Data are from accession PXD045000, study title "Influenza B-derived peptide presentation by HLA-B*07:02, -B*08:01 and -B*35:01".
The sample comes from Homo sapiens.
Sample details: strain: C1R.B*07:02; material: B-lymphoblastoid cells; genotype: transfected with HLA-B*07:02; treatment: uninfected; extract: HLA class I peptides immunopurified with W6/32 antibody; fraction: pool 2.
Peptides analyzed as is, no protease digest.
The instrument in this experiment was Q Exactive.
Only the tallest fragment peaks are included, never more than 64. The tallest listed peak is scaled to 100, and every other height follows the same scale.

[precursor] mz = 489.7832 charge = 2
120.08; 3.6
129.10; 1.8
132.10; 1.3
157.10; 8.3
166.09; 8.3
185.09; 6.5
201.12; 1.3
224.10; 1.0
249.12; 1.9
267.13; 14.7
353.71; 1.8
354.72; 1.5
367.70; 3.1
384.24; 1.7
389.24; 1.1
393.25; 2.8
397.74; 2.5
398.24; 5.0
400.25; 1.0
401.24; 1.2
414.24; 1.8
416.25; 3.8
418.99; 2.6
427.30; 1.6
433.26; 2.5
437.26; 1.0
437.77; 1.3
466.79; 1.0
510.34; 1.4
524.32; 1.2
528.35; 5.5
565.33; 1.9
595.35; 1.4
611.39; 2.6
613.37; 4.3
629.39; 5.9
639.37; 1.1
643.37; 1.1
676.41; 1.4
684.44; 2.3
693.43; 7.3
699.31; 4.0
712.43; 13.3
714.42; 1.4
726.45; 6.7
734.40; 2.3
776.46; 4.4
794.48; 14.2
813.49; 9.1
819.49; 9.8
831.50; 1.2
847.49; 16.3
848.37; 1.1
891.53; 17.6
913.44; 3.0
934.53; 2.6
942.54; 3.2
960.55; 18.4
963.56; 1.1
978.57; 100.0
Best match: SPTKKAVTF
Reliability: near certain, 99%
Molecular formula: C45H75N11O13 | Error: -2.8 ppm | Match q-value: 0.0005 | Protein match: Centrosomal protein of 164 kDa (CEP164, Q9UPV0) | Residues: 1213-1221 | Residues whose order the peaks leave open: K5-A6
Peaks accounted for:
120.08; 3.6 ?
129.10; 1.8 ?
132.10; 1.3 ?
157.10; 8.3 a2
166.09; 8.3 y1
185.09; 6.5 b2
201.12; 1.3 ?
224.10; 1.0 ?
249.12; 1.9 y2-H2O
267.13; 14.7 y2
353.71; 1.8 ?
354.72; 1.5 ?
367.70; 3.1 ?
384.24; 1.7 ?
389.24; 1.1 ?
393.25; 2.8 ?
397.74; 2.5 y7++
398.24; 5.0 b8-H2O++
400.25; 1.0 internal KAVT
401.24; 1.2 ?
414.24; 1.8 b4
416.25; 3.8 ?
418.99; 2.6 ?
427.30; 1.6 ?
433.26; 2.5 ?
437.26; 1.0 y8-H2O++
437.77; 1.3 ?
466.79; 1.0 ?
510.34; 1.4 ?
524.32; 1.2 b5-H2O
528.35; 5.5 ?
565.33; 1.9 y5
595.35; 1.4 b6-H2O
611.39; 2.6 ?
613.37; 4.3 b6
629.39; 5.9 ?
639.37; 1.1 ?
643.37; 1.1 ?
676.41; 1.4 y6-NH3
684.44; 2.3 a7
693.43; 7.3 y6
699.31; 4.0 ?
712.43; 13.3 b7
714.42; 1.4 ?
726.45; 6.7 ?
734.40; 2.3 ?
776.46; 4.4 y7-H2O
794.48; 14.2 y7
813.49; 9.1 b8
819.49; 9.8 ?
831.50; 1.2 ?
847.49; 16.3 ?
848.37; 1.1 ?
891.53; 17.6 y8
913.44; 3.0 ?
934.53; 2.6 ?
942.54; 3.2 ?
960.55; 18.4 ?
963.56; 1.1 ?
978.57; 100.0 prec